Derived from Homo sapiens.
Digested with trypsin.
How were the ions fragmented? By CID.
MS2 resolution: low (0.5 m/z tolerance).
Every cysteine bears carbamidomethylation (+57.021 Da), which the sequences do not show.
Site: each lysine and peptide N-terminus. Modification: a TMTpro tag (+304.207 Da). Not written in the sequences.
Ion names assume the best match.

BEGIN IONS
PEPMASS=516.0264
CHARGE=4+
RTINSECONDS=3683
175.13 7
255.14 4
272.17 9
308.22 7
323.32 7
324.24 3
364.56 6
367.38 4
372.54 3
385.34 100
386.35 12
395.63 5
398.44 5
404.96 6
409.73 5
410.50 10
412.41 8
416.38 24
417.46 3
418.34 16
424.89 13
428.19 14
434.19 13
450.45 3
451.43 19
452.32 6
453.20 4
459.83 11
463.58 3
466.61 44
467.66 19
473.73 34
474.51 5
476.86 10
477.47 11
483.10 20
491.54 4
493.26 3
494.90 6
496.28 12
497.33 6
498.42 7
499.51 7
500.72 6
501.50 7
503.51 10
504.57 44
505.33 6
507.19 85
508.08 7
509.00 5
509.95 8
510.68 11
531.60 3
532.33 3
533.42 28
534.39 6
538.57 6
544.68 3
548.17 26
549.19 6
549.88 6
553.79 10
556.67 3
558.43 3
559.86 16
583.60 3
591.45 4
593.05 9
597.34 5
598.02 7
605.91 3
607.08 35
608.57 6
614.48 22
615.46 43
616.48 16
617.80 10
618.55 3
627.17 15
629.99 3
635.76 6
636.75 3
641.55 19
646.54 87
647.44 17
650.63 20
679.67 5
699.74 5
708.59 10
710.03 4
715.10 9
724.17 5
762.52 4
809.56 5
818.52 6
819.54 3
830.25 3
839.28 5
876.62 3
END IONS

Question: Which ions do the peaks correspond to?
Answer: 175.13 is y1 +R | 272.17 is y2 +P | 385.34 is y3 +L | 615.46 is y5 +TE | 762.52 is y6 +F | 627.17 is y10^2 | 708.59 is y11^2 +Y | 418.34 is b1 +L | 533.42 is b2 +D | 646.54 is b3 +L | 809.56 is b4 +Y | 473.73 is b5^2 +H | 607.08 is b7^2 +EH | 650.63 is b8^2 +S | 641.55 is b8-H2O^2 | 715.10 is b9-H2O^2 | 386.35 is y3 isotope | 534.39 is b2 isotope | 616.48 is y5 isotope | 647.44 is b3 isotope

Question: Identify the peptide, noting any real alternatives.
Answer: LDLYHEHSFTELPR
ID confidence: 99%
Runners-up: none in contention